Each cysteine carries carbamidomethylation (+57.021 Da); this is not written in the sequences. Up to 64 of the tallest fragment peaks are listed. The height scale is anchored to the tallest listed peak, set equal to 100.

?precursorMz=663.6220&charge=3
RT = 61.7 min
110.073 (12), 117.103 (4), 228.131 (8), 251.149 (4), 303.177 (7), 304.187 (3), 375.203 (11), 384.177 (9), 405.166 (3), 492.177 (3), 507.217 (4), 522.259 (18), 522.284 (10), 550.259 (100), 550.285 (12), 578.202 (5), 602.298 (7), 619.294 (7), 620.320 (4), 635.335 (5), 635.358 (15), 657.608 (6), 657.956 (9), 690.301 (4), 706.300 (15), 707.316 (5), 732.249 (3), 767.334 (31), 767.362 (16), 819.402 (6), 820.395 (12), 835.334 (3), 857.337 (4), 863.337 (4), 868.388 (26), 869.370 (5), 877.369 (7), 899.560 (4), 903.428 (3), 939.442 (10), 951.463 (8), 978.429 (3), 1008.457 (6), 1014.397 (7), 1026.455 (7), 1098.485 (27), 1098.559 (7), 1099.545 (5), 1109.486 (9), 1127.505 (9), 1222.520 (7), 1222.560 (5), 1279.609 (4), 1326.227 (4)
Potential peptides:
- FADDENGLTSATPYCAEK - strong, 90%
Mods: only the fixed ones | Chemical formula: C84H125N21O33S | Monoisotopic mass: 1987.8469 Da | Precursor mass error: -1.4 ppm | Share of listed intensity explained: 29% | Cleavages seen: 7 of 17 | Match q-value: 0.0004 | Protein: CUB domain-containing protein (D915_003906, A0A4E0RZV1) | Position in protein: 87-104
Identified fragments: 507.217 y4, 767.334 y6, 384.177 y6(2+), 868.388 y7, 939.442 y8, 1026.455 y9, 1127.505 y10, 578.202 b5, 1222.520 b12, 1008.457 y9-18, 1109.486 y10-18, 1222.560 y11-18, 1279.609 y12-18, 877.369 y16-17(2+), 732.249 b7-17, 657.608 precursor-18(3+), 657.956 precursor-17(3+)

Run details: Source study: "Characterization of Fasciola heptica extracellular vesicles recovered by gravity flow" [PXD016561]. The sample originates from Fasciola hepatica. The study characterises the protein cargo of extracellular vesicles released in vitro by adult Fasciola hepatica and isolated by a gravity flow dialysis method, comparing it with vesicles from differential centrifugation, and tests their immunomodulatory effects on murine dendritic cells. The deposited data are a shotgun proteomics identification of the gravity-flow vesicles. The sample: material: extracellular vesicles from excretory-secretory products; time: adult stage, 5 h culture; extract: gravity flow dialysis isolation. The proteins were cleaved with trypsin.